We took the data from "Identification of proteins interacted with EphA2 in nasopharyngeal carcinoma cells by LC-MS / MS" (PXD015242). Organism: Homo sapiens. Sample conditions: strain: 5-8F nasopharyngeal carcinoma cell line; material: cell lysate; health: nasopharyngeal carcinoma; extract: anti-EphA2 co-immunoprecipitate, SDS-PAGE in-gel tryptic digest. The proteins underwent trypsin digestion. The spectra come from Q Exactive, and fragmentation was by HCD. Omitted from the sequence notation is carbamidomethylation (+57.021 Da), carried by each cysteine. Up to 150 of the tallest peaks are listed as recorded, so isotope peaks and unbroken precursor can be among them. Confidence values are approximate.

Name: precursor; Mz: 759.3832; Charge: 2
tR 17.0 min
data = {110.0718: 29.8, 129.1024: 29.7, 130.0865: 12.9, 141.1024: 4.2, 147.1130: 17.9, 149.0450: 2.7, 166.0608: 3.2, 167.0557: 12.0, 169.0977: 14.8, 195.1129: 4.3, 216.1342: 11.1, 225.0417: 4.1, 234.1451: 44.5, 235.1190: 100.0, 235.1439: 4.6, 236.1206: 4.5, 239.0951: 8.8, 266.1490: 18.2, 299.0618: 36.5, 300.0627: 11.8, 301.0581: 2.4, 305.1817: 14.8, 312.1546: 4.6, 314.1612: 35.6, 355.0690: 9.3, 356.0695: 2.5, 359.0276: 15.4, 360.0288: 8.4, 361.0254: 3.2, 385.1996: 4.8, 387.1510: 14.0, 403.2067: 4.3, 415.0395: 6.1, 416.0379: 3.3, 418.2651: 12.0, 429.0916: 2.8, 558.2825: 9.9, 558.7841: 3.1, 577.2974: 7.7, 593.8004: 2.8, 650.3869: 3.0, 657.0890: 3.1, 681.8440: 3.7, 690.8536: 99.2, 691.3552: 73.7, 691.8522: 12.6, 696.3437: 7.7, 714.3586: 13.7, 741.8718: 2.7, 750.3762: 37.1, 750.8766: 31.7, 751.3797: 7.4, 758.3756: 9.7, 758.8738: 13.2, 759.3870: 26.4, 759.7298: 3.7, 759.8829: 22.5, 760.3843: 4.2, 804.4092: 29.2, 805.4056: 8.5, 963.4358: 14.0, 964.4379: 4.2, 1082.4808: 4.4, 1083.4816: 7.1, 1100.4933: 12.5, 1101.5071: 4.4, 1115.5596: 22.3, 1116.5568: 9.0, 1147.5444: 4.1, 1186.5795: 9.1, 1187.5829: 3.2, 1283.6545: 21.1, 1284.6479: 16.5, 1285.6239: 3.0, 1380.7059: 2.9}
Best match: HPPAPAE[+14.0157]PSSDLASK - good
Molecular formula: C66H104N18O23
Monoisotopic mass: 1516.7522 Da
Protein match: Ribosome-binding protein 1 (RRBP1, Q9P2E9)
Location: 1099-1113
Measured neutral mass: 1516.752 Da
Peaks accounted for:
mz,ion
147.11,y1
234.15,y2
305.18,y3
418.27,y4
804.41,y8
1115.56,y11
558.28,y11++
593.80,y12++
1283.65,y13
1380.71,y14
690.85,y14++
235.12,b2
403.21,b4
714.36,b7
1100.49,b11
129.10,y1-H2O
130.09,y1-NH3
216.13,y2-H2O
681.84,y14-H2O++
314.16,b3-H2O
385.20,b4-H2O
696.34,b7-H2O
1082.48,b11-H2O
750.38,parent-H2O++
759.39,parent++
141.10,internal-PA-CO
169.10,internal-PA
195.11,internal-PP
266.15,internal-PPA
312.15,internal-PAE[+14.0157]
387.15,internal-PSSD
577.30,internal-PPAPAE[+14.0157]
110.07,imm H
236.12,b2 M+1
558.78,y11++ M+1
691.36,y14++ M+1
691.85,y14++ M+2
750.88,parent-H2O++ M+1
751.38,parent-H2O++ M+2
759.88,parent++ M+1
760.38,parent++ M+2
805.41,y8 M+1
1116.56,y11 M+1
1284.65,y13 M+1